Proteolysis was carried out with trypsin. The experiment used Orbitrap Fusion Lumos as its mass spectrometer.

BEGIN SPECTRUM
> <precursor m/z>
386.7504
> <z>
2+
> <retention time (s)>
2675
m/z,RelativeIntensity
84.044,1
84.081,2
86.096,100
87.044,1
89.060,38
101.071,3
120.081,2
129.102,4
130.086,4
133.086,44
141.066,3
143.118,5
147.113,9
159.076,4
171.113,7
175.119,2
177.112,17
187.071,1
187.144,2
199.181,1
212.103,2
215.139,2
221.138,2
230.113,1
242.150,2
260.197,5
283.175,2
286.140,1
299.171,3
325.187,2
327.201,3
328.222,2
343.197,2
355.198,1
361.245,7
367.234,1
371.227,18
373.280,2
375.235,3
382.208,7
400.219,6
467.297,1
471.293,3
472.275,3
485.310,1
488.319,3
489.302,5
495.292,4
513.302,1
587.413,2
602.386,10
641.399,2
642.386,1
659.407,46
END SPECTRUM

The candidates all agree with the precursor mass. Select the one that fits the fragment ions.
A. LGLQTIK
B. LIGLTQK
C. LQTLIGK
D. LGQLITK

A. The counts of b and y ions that match are 8 for A, 3 for B, 4 for C and 6 for D.

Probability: 99%
Fragment assignments: imm(Q-NH3) = 84.044, imm(K-NH3) = 84.081, imm(L/I) = 86.096, imm(Q) = 101.071, y1-H2O = 129.102, y1-NH3 = 130.086, a2 = 143.118, y1 = 147.113, b2 = 171.113, internal TI-CO = 187.144, internal QT-H2O = 212.103, internal TI = 215.139, internal QT = 230.113, internal LQ = 242.150, y2 = 260.197, internal GLQ = 299.171, internal LQT-H2O = 325.187, internal LQT = 343.197, y3 = 361.245, internal GLQT = 400.219, y4-H2O = 471.293, y4-NH3 = 472.275, a5 = 485.310, y4 = 489.302, b5-H2O = 495.292, b5 = 513.302, y5 = 602.386, y6-H2O = 641.399, y6-NH3 = 642.386, y6 = 659.407